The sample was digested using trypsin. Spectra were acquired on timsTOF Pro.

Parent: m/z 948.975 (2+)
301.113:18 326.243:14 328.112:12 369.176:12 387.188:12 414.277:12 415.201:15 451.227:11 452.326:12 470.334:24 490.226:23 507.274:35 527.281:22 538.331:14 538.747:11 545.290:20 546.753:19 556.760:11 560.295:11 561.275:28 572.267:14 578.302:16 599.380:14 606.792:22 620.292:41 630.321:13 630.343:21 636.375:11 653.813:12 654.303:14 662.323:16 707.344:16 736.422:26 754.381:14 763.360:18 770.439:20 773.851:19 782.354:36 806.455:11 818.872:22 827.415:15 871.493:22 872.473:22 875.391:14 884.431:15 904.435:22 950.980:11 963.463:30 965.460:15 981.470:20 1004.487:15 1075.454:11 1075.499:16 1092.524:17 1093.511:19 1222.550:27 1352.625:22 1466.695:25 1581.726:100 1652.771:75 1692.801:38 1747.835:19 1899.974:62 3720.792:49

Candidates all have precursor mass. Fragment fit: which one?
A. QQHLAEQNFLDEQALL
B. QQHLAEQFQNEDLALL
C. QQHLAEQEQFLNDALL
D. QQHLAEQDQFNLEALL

C, namely QQHLAEQEQFLNDALL.

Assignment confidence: 98%
Assignments:
y5 545.290
b4 507.274
b5 578.302
b6 707.344
b9 1092.524
b9++ 546.753
b10++ 620.292
b12 1466.695
b13 1581.726
b14 1652.771
y5-H2O 527.281
b5-H2O 560.295
b5-NH3 561.275
b10-NH3 1222.550
b13-H2O++ 782.354
b15-H2O 1747.835
int(NDA) 301.113
int(HLAE) 451.227
int(FLND) 490.226